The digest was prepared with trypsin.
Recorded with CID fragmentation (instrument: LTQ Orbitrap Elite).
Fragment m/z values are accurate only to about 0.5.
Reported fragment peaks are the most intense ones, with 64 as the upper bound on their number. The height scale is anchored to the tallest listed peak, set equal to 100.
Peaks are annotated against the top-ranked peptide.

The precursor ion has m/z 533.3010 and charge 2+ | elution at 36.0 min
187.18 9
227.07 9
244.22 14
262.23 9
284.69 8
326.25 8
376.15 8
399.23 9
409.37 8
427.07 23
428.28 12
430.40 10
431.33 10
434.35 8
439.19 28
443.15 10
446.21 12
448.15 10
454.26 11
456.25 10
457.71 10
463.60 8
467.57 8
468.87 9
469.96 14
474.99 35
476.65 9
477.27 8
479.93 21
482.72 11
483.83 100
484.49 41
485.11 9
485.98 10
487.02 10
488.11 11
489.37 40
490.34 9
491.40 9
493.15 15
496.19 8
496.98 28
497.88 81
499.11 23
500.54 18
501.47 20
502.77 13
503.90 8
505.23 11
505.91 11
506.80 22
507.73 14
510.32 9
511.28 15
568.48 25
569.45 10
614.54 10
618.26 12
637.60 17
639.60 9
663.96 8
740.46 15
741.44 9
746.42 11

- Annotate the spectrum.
  y2+ at 244.22 | y5++ at 284.69 | b3+ at 326.25 | a4+ at 399.23 | b4-H2O+ at 409.37 | b4+ at 427.07 | y9-H2O++ at 474.99 | y9++ at 483.83 | y5+ at 568.48 | y5+ 13C at 569.45 | y6+ at 639.60 | y7+ at 740.46 | y7+ 13C at 741.44

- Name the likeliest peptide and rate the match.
  VPETAPVQPK, secure

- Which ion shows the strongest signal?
  At m/z 483.83: y9++, corresponding to the last 9 residues (PETAPVQPK), charge 2+.